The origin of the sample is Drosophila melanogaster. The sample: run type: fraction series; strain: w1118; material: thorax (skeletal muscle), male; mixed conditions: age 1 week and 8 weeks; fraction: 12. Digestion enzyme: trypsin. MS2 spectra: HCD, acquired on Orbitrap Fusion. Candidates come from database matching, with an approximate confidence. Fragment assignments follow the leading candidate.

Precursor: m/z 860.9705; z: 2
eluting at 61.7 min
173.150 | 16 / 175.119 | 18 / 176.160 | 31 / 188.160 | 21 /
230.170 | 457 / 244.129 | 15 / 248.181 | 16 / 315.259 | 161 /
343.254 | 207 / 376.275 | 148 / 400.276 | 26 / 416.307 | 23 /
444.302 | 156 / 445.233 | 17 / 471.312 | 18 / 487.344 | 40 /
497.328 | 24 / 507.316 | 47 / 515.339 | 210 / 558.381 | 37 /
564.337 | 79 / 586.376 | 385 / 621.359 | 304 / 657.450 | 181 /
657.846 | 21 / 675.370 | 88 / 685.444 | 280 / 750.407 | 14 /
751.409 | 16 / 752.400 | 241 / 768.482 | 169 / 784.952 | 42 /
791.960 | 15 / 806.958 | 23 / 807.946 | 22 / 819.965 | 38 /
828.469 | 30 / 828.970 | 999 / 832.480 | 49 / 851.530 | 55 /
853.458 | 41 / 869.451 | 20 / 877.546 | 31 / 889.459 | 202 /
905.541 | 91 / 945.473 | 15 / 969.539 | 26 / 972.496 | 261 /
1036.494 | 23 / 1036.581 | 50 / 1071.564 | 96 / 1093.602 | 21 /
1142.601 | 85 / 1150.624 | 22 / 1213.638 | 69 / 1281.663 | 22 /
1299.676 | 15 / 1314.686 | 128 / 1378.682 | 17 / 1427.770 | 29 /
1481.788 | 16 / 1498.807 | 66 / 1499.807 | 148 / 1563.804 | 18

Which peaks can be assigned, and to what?
whole tag at 230.170, internal-TAA at 244.129, a1 at 315.259, b1 at 343.254, y1 at 376.275, a2 at 416.307, b2 at 444.302, y6++ at 445.233, a3 at 487.344, b3-H2O at 497.328, y2 at 507.316, b3 at 515.339, a4 at 558.381, y3 at 564.337, b4 at 586.376, y4 at 621.359, a5 at 657.450, b5 at 685.444, y5 at 752.400, b6-CH4SO at 768.482, prec-CH4SO++ at 828.970, b6 at 832.480, y6 at 889.459, b7-CH4SO at 905.541, b7 at 969.539, y7-CH4SO at 972.496, y7 at 1036.494, b8-CH4SO at 1036.581, y8-CH4SO at 1071.564, b9-CH4SO at 1093.602, y9-CH4SO at 1142.601, b10-CH4SO at 1150.624, y10-CH4SO at 1213.638, b11-CH4SO at 1281.663, y11-CH4SO at 1314.686, y11 at 1378.682

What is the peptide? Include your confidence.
{"(tmt)-ITAAVM(ox)HMGGMK(tmt)": "near certain, 99%"}

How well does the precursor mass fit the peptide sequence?
The error is +1.4 ppm relative to the theoretical m/z of 860.9693.

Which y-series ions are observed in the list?
y1, y2, y3, y4, y5, y6, y7 and y11.

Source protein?
Myosin heavy chain, muscle (Mhc, P05661), residues 351 to 362 (shared; other genes: 2).

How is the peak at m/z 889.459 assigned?
It is y6 at m/z 889.459: the last 6 residues (HMGGMK), charge 1+.